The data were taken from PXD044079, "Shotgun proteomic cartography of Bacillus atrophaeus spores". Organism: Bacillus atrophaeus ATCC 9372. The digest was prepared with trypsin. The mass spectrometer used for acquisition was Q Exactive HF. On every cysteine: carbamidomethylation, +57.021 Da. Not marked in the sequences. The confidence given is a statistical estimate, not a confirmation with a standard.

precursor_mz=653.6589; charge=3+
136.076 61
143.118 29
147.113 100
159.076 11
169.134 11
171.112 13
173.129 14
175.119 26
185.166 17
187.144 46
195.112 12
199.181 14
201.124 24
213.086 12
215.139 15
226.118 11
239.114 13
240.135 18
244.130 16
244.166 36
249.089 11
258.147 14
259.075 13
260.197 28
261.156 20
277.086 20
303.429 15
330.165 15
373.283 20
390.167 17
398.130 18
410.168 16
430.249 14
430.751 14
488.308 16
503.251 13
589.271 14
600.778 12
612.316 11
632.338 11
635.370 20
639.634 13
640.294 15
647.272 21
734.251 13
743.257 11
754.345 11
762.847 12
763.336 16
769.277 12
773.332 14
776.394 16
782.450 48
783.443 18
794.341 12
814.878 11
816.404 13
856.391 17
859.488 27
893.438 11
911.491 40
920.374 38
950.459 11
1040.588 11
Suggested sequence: M(+15.99)ELHTYEKEFFDLLK
Confidence: high, 99%
PTMs: oxidation on M1
Calculated mass: 1957.9496 Da
Share of listed intensity explained: 48%
Protein's organism: Bacillus atrophaeus
Neutral mass: 1957.955 Da
Order not shown by the fragments: M1-E2, H4-E7
Ions assigned: y1 (147.113) | Y immonium (136.076) | y6 (782.450) | y3 2+ (187.144) | y7 (911.491) | b7 (920.374) | y2 (260.197) | b2 (277.086) | y3 (373.283) | y5 (635.370) | int(EK-H2O) (240.135) | b3 (390.167) | y4 (488.308) | int(FFD) (410.168) | y12-H2O 2+ (776.394) | b6-H2O (773.332) | b9 2+ (589.271) | int(EK) (258.147) | b2-H2O (259.075) | int(HT) (239.114) | b2-CH4SO (213.086) | a2 (249.089)